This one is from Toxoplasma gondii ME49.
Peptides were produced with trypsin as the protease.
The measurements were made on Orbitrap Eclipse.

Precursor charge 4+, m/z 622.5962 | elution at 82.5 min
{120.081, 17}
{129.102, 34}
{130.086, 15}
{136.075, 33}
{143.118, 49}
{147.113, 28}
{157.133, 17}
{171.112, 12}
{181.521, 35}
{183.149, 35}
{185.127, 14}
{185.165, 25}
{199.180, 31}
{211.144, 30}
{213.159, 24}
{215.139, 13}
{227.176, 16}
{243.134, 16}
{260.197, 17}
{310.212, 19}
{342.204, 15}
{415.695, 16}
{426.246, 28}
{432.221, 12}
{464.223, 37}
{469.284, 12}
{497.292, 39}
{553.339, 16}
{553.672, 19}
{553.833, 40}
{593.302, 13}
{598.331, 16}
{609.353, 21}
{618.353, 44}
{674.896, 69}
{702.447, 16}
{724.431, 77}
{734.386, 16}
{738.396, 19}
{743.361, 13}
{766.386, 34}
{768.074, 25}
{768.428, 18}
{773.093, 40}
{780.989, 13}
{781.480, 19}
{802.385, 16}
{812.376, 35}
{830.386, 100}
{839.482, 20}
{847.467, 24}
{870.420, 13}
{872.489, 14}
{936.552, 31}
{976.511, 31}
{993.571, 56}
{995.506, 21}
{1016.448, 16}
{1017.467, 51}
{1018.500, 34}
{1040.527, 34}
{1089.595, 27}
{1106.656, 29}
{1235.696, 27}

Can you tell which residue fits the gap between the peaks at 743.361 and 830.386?
The interval measures 87.025 and matches serine (S), residue mass 87.032.

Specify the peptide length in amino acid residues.
Residue count: 23.

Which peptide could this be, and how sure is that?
{"GIM[+15.9949]RPDGSPLVIELGPHETVLLK": "almost certain"}

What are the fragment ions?
- 147.113: y1
- 260.197: y2
- 702.447: y6
- 936.552: y8
- 993.571: y9
- 497.292: y9(2+)
- 1106.656: y10
- 553.833: y10(2+)
- 1235.696: y11
- 618.353: y11(2+)
- 674.896: y12(2+)
- 724.431: y13(2+)
- 553.339: y15(3+)
- 773.093: y21(3+)
- 171.112: b2
- 743.361: b7
- 830.386: b8
- 415.695: b8(2+)
- 464.223: b9(2+)
- 1040.527: b10
- 129.102: y1-H2O
- 130.086: y1-NH3
- 609.353: y11-H2O(2+)
- 766.386: b8-CH4SO
- 812.376: b8-H2O
- 143.118: a2
- 802.385: a8
- 183.149: int(PL-CO)
- 185.165: int(LV-CO)
- 199.180: int(LL-CO)
- 211.144: int(PL)
- 213.159: int(LV)
- 215.139: int(IE-CO)
- 227.176: int(LL)
- 243.134: int(IE)
- 310.212: int(PLV)
- 342.204: int(VIE)
- 553.672: y15(3+) M+1